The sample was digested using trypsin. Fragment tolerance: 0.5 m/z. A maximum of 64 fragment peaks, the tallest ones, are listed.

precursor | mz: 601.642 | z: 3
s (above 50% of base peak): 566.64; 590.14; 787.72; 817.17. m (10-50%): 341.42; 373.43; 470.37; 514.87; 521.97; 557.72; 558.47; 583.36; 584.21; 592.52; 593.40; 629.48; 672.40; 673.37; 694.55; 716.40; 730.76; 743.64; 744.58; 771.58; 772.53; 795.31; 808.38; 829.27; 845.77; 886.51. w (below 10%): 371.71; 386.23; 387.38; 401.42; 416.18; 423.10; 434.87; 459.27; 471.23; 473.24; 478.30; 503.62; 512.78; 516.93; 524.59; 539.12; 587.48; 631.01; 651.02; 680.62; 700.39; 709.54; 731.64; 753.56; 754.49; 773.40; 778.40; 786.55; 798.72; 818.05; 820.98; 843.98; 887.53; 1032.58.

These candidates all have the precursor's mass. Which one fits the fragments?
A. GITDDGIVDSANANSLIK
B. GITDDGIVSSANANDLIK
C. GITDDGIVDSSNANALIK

Selected: C, GITDDGIVDSSNANALIK. Count the b and y ions that match: 12 for A, 12 for B and 15 for C.

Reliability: 0.99
What each peak is: y3 (373.43), b9-H2O²⁺ (434.87), y9²⁺ (459.27), b10-H2O²⁺ (478.30), y10²⁺ (516.93), b11-H2O²⁺ (521.97), y5 (558.47), y11²⁺ (566.64), y6 (629.48), b7 (672.40), b7 iso1 (673.37), b14²⁺ (680.62), y7 (743.64), b8-H2O (753.56), b8 (771.58), y16²⁺ (817.17), b17²⁺ (829.27), b9 (886.51), b9 iso1 (887.53), y10 (1032.58)